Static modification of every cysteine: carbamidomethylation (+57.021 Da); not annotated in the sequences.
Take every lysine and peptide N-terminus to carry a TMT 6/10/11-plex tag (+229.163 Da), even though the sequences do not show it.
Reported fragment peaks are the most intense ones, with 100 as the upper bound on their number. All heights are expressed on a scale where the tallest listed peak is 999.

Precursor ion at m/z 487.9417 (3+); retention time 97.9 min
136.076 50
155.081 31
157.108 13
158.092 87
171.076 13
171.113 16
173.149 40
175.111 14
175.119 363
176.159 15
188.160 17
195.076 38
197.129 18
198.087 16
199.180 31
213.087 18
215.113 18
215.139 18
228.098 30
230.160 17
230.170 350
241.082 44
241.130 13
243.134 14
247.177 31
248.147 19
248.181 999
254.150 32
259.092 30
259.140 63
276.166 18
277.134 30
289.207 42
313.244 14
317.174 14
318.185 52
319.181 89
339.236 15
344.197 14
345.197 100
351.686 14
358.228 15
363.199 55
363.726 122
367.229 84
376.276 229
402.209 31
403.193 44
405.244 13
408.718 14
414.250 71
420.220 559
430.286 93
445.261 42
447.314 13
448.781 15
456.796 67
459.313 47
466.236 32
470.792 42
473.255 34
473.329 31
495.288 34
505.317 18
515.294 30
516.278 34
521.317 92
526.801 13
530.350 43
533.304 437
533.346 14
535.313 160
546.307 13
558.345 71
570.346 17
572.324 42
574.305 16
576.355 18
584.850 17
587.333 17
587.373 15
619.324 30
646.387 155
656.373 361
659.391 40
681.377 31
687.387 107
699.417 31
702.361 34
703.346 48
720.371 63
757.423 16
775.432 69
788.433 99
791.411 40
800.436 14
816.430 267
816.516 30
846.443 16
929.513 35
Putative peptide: LSQEEILGSTR, probability 99%
Modified residues: only the fixed ones; Monoisotopic mass: 1460.8038 Da; Precursor error: -0.3 ppm; Backbone bonds with an ion: 9 of 10; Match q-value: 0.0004; Source protein: Kinesin light chain 4 (KLC4, Q9NSK0); Residues: 17-27; Species: Homo sapiens
Identified fragments: 157.108 [y1-H2O], 158.092 [y1-NH3], 175.119 [y1], 230.170 [intact tag], 259.140 [y2-NH3], 276.166 [y2], 363.199 [y3], 402.209 [y4-H2O], 403.193 [y4-NH3], 420.220 [y4], 430.286 [b2], 515.294 [y5-H2O], 516.278 [y5-NH3], 530.350 [a3], 533.304 [y5], 558.345 [b3], 646.387 [y6], 659.391 [a4], 687.387 [b4], 757.423 [y7-H2O], 775.432 [y7], 788.433 [a5], 816.430 [b5], 929.513 [b6]

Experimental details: Origin (species): Homo sapiens. Proteins were subjected to digestion with trypsin. Run on Q Exactive, fragmented with HCD.